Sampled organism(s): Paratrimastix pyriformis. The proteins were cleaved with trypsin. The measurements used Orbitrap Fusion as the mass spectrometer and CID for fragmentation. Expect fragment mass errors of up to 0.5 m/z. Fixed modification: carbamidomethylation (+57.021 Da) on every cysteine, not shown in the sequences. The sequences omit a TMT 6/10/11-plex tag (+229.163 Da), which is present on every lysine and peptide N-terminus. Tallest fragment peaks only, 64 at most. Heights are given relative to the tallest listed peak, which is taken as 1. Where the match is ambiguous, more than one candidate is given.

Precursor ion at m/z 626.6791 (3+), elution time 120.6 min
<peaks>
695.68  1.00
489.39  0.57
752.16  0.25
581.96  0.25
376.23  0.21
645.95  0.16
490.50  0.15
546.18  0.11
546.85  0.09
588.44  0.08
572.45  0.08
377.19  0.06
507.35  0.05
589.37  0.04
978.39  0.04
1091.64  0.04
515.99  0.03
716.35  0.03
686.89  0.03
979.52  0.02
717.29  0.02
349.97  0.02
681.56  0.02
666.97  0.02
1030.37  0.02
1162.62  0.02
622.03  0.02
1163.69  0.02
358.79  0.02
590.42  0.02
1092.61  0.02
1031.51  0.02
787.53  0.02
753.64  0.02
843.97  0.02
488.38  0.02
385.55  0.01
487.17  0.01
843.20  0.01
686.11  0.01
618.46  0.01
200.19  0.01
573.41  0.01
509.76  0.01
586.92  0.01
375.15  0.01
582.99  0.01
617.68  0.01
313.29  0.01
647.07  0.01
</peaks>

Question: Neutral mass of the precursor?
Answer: Subtract 1.00728 from the m/z and multiply the result by 3: 1877.015 Da.

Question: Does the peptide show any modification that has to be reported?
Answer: None.

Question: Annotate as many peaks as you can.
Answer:
376.23  y1
489.39  y2
588.44  y3
978.39  b6
1091.64  b7
546.18  b7++
581.96  b8++
645.95  b9++
695.68  b10++
752.16  b11++
377.19  y1 13C
490.50  y2 13C
979.52  b6 13C
1092.61  b7 13C

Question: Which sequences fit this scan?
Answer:
#1 AWSCDEIAQVIK, 0.99

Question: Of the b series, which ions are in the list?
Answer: b6, b7, b8, b9, b10 and b11.